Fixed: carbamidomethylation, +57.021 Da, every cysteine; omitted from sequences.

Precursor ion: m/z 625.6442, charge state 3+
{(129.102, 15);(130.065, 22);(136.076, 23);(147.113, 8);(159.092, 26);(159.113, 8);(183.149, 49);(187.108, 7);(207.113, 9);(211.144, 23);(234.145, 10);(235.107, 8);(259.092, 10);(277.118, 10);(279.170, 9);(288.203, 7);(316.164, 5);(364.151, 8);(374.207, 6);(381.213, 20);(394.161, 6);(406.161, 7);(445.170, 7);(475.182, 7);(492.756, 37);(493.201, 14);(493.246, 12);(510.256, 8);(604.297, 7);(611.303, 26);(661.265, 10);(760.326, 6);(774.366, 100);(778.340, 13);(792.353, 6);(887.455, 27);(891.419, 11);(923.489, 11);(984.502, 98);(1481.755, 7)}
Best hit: VSFEEWLPIYTEFSK - confident
Calculated monoisotopic mass: 1873.9138 Da | Error: -1.6 ppm | Matched intensity: 85% | Protein match: EF-hand domain-containing protein (NEMVEDRAFT_v1g160634, A7RMQ2) | Location: 60-74 | Stretches of unproven order: V1-S2, F3-W6
Peak labels: y6 at 774.366, y8 at 984.502, internal LP-CO at 183.149, y8++ at 492.756, y7 at 887.455, y5 at 611.303, imm(W) at 159.092, internal LP at 211.144, imm(Y) at 136.076, y3 at 381.213, y1-H2O at 129.102, b6 at 778.340, b7 at 891.419, internal EE at 259.092, internal FE at 277.118, y2 at 234.145, internal SF-CO at 207.113, y4 at 510.256, internal SF at 235.107, internal SFE at 364.151, a2 at 159.113, y1 at 147.113, internal PIYTE at 604.297, internal FEE at 406.161, internal EEW at 445.170, b2 at 187.108, internal PIY at 374.207, b6-H2O at 760.326, internal YTE at 394.161, b3-H2O at 316.164

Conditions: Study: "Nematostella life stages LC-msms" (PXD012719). Organism(s): Nematostella vectensis. Proteolytic enzyme: trypsin. Measurements were performed with Q Exactive as the instrument. Multiply charged fragments may be listed at their singly charged m/z, since the data were charge-deconvoluted.